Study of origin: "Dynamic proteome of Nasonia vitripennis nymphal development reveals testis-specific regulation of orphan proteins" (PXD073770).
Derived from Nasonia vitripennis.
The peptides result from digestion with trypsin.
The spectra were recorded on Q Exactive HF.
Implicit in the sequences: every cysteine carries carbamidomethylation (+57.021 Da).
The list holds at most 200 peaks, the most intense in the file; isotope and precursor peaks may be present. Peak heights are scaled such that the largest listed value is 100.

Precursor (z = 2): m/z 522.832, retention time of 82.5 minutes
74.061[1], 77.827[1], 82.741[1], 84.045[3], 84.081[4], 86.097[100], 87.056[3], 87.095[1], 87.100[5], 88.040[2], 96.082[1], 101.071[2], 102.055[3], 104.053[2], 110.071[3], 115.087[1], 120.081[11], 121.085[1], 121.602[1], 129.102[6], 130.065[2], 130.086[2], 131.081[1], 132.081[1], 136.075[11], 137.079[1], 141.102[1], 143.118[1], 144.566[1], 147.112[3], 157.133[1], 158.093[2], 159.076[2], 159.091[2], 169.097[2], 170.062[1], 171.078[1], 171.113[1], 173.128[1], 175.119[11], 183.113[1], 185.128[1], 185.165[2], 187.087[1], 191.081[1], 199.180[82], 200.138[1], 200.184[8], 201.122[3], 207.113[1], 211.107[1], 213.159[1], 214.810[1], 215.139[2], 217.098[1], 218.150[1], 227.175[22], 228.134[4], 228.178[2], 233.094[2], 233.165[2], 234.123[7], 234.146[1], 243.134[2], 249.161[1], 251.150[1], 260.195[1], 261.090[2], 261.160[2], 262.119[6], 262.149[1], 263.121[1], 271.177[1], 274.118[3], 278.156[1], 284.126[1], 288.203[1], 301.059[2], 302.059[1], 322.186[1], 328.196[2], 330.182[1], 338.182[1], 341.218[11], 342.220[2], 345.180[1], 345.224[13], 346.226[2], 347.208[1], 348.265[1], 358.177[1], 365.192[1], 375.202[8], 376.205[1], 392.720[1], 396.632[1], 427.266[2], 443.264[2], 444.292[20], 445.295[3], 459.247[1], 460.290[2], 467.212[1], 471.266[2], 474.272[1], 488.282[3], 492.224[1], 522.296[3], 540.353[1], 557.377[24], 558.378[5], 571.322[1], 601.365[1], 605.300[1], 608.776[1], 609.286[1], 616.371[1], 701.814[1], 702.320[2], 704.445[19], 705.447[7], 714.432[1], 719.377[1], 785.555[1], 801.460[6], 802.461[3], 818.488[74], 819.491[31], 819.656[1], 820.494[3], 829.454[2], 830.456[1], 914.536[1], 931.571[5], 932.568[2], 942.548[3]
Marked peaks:
86.097 → immonium L/I
87.056 → immonium N
87.100 → immonium L/I iso1
120.081 → immonium F
121.085 → immonium F iso1
143.118 → internal GL-CO
158.093 → y1-NH3
171.113 → internal GL
175.119 → y1
185.165 → internal LV-CO
199.180 → a2
200.138 → internal IN-CO
200.184 → a2 iso1
213.159 → internal LV
227.175 → b2
228.134 → internal IN
228.178 → b2 iso1
233.165 → internal FL-CO
234.123 → internal NF-CO
261.160 → internal FL
262.119 → internal NF
263.121 → internal NF iso1
271.177 → y2-NH3
288.203 → y2
328.196 → y3-NH3
341.218 → b3
342.220 → b3 iso1
345.224 → y3
346.226 → y3 iso1
375.202 → internal INF
376.205 → internal INF iso1
427.266 → y4-NH3
444.292 → y4
445.295 → y4 iso1
460.290 → a4
474.272 → internal NFLV
488.282 → b4
540.353 → y5-NH3
557.377 → y5
558.378 → y5 iso1
601.365 → b5
704.445 → y6
705.447 → y6 iso1
801.460 → y7-NH3
802.461 → y7-NH3 iso1
818.488 → y7
819.491 → y7 iso1
820.494 → y7 iso2
914.536 → y8-NH3
931.571 → y8
932.568 → y8 iso1
Leading candidate: LINFLVGLR
Estimated confidence: high
Other contenders: none found
Formula: C50H85N13O11
Monoisotopic mass: 1043.6492 Da
Explained intensity: 82%
Bonds covered: 8 of 8
Observed mass: 1043.649 Da
Order not shown by the fragments: none